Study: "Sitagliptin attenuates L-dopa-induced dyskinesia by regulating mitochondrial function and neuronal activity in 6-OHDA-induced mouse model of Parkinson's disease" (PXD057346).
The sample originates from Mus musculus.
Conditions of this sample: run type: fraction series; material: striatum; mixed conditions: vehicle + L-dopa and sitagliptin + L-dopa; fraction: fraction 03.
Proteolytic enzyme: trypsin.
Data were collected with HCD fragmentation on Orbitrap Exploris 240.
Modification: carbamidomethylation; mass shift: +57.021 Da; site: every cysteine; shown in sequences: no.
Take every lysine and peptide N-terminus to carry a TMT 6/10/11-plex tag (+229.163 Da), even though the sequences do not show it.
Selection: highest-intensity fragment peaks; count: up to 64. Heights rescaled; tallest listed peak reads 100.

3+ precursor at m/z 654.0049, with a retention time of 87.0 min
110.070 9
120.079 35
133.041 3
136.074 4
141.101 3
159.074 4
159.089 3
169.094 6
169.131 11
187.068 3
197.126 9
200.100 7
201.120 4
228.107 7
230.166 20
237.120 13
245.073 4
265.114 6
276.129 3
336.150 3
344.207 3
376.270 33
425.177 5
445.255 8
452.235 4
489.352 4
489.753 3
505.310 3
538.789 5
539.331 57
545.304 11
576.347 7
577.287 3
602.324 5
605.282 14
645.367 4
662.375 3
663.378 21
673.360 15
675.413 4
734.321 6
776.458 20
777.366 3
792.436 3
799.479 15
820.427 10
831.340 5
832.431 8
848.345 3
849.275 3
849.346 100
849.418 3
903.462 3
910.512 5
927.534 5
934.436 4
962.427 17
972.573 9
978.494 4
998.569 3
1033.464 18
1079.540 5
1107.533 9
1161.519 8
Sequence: NTCEDIAQFLYK [very high]
Error: -12.7 ppm; Backbone bonds with an ion: 10 of 11; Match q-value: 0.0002; Stretches of unproven order: F9-L10
Marked peaks: 120.08 imm F; 133.04 imm C(cam); 136.07 imm Y; 200.10 internal AQ; 230.17 tag ion; 245.07 internal ED; 276.13 internal QF; 344.21 b1; 376.27 y1; 445.26 b2; 539.33 y2; 577.29 a3; 605.28 b3; 734.32 b4; 799.48 y4; 831.34 b5-H2O; 849.35 b5; 910.51 y5-NH3; 927.53 y5; 934.44 a6; 962.43 b6; 998.57 y6; 1033.46 b7; 1161.52 b8